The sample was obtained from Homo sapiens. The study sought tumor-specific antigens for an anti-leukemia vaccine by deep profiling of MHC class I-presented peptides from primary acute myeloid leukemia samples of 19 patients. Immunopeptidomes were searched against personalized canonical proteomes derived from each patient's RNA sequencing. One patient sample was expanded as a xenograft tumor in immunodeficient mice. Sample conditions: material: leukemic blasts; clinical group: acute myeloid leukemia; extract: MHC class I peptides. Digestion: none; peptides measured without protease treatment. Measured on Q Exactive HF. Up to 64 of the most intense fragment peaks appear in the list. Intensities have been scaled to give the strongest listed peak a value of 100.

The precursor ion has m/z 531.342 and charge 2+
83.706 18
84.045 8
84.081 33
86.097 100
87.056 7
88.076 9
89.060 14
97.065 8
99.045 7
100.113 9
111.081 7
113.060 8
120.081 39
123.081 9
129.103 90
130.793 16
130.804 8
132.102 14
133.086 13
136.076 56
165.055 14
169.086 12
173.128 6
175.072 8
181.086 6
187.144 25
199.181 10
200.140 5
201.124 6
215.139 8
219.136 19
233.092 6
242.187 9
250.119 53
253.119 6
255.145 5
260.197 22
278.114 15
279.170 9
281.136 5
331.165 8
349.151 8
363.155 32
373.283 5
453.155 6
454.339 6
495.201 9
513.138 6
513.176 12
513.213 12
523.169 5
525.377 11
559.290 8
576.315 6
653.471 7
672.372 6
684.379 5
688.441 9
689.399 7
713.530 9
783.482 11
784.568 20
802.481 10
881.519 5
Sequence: NYAKVLLKL (prob. 90%)
Mods: none | Elemental formula: C51H88N12O12 | Calculated monoisotopic mass: 1060.6645 Da | Intensity explained: 41% | Cleavages seen: 6 of 8 | Protein match: Alsin (ALS2, Q96Q42) | Position in protein: 846-854 | Observed mass: 1060.669 Da
Fragment matches:
- y(1), 132.102
- y(2), 260.197
- y(3), 373.283
- y(6), 713.530
- y(7), 784.568
- b(2), 278.114
- b(3), 349.151
- b(5), 576.315
- b(6), 689.399
- b(7), 802.481
- y(2)-H2O, 242.187
- b(5)-NH3, 559.290
- b(6)-NH3, 672.372
- a(1), 87.056
- a(2), 250.119
- internal KVLL, 454.339
- K-NH3 immonium, 84.081
- L/I immonium, 86.097
- Y immonium, 136.076